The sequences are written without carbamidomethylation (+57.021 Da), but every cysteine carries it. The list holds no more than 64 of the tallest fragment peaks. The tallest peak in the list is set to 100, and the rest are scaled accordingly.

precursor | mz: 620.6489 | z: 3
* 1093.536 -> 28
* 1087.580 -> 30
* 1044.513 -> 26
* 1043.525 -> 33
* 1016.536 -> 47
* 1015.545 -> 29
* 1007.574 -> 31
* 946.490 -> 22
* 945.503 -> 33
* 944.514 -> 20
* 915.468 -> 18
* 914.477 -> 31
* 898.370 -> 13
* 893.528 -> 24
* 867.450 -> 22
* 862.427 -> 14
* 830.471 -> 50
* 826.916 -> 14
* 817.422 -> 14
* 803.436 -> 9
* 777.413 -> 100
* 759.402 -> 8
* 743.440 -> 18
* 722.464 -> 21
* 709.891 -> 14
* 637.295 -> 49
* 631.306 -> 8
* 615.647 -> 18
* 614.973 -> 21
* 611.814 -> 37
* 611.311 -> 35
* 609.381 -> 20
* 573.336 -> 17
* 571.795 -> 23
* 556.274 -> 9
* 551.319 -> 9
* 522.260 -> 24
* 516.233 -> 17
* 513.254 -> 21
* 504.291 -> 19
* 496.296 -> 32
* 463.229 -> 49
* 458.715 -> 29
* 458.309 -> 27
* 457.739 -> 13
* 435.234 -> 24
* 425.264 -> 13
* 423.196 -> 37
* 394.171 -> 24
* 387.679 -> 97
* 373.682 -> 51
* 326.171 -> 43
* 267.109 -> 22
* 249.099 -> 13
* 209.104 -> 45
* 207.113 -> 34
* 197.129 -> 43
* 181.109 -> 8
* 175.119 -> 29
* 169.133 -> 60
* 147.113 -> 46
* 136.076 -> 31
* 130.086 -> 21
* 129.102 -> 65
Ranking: {"ETVQYPVEHPEKFEK": 0.90}
Molecular formula: C85H126N20O27 | Theoretical neutral mass: 1858.9101 Da | Precursor error: +7.9 ppm | Explained intensity: 32% | Cleavage: one end was not made by the enzyme
Interpreted peaks:
147.113: y1
551.319: y4
777.413: y6
914.477: y7
457.739: y7(2+)
522.260: y8(2+)
571.795: y9(2+)
129.102: y1-18
130.086: y1-17
759.402: y6-18
513.254: y8-18(2+)
611.311: y10-18(2+)
611.814: y10-17(2+)
614.973: precursor-17(3+)
326.171: internal PVE
463.229: internal PVEH
631.306: internal PEKFE
136.076: Y immonium

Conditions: Protein digestion was performed with trypsin. Note that the instrument was Q Exactive HF.